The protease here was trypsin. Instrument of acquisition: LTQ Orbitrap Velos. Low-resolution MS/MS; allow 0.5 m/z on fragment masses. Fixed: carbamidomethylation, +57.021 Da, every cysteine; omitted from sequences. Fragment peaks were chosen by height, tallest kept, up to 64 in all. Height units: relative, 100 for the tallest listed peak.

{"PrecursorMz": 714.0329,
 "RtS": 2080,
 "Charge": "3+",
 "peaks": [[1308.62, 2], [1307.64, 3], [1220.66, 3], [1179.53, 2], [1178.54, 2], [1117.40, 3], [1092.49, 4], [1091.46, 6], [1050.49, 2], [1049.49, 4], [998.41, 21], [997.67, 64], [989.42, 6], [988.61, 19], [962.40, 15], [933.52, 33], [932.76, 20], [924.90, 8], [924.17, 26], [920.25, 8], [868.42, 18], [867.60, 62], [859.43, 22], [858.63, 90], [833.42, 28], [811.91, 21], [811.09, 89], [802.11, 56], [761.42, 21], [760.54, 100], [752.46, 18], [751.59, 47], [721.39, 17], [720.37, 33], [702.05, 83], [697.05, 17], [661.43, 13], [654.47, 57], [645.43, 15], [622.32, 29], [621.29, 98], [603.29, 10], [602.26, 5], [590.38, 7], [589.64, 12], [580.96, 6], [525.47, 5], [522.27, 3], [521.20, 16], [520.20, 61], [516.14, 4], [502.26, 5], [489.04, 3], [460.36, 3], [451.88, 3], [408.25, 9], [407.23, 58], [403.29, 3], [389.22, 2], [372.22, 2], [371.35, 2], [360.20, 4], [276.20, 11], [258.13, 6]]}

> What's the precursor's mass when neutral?
2139.077 Da, which is the difference m/z − 1.00728 multiplied by 3.

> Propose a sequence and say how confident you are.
{"VFRSDTITEEELVTLMEK": "very strong"}

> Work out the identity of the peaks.
258.13 is y2-H2O | 276.20 is y2 | 389.22 is y3-H2O | 403.29 is b3 | 407.23 is y3 | 408.25 is y3 iso1 | 502.26 is y4-H2O | 520.20 is y4 | 521.20 is y4 iso1 | 525.47 is b9²⁺ | 589.64 is b10²⁺ | 603.29 is y5-H2O | 621.29 is y5 | 622.32 is y5 iso1 | 645.43 is b11-H2O²⁺ | 654.47 is b11²⁺ | 661.43 is y11²⁺ | 702.05 is b12-H2O²⁺ | 720.37 is y6 | 721.39 is y6 iso1 | 751.59 is b13-H2O²⁺ | 760.54 is b13²⁺ | 802.11 is b14-H2O²⁺ | 811.09 is b14²⁺ | 833.42 is y7 | 858.63 is b15-H2O²⁺ | 867.60 is b15²⁺ | 924.17 is b16-H2O²⁺ | 932.76 is b16²⁺ | 962.40 is y8 | 988.61 is b17-H2O²⁺ | 997.67 is b17²⁺ | 1049.49 is b9 | 1050.49 is b9 iso1 | 1091.46 is y9 | 1092.49 is y9 iso1 | 1178.54 is b10 | 1179.53 is b10 iso1 | 1220.66 is y10 | 1307.64 is b11 | 1308.62 is b11 iso1

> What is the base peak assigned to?
It is b13²⁺ at m/z 760.54: the first 13 residues (VFRSDTITEEELV), charge 2+.

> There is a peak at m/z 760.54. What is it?
m/z 760.54 is identified as b13²⁺, representing the first 13 residues (VFRSDTITEEELV), charge 2+.

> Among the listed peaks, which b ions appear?
b3, b9, b10, b11, b13, b14, b15, b16 and b17.